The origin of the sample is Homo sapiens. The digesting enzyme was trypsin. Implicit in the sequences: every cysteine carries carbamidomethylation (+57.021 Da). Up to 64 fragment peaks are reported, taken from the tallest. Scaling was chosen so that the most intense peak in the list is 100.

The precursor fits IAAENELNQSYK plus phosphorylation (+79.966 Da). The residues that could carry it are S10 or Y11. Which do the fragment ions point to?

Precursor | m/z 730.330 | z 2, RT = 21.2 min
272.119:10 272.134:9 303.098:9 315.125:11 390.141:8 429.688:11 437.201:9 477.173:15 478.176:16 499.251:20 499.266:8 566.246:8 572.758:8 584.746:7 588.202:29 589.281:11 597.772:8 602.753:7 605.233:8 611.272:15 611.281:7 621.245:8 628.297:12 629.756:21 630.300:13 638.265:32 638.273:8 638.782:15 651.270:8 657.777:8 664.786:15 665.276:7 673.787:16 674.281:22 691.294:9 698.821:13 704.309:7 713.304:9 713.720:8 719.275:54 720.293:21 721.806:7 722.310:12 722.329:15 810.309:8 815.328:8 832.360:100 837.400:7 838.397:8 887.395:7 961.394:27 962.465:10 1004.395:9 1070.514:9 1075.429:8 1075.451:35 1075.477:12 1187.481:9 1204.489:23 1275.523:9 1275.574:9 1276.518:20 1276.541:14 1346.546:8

The observation of y2 at 390.141 and b10 at 1070.514 is consistent with Y11 and inconsistent with S10. The peptide is IAAENELNQSY(+79.97)K, with the modification on Y11.

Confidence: 99%
Fragment annotation:
- 390.14: y2
- 477.17: y3
- 605.23: y4
- 719.28: y5
- 832.36: y6
- 961.39: y7
- 1075.45: y8
- 1204.49: y9
- 602.75: y9^2
- 1275.52: y10
- 638.27: y10^2
- 1346.55: y11
- 673.79: y11^2
- 499.25: b5
- 628.30: b6
- 1070.51: b10
- 588.20: y4-17
- 815.33: y6-17
- 629.76: y10-17^2
- 664.79: y11-18^2
- 665.28: y11-17^2
- 611.27: b6-17
- 837.40: b8-18
- 838.40: b8-17
- 721.81: p-17^2
- 722.31: p-17^2 M+1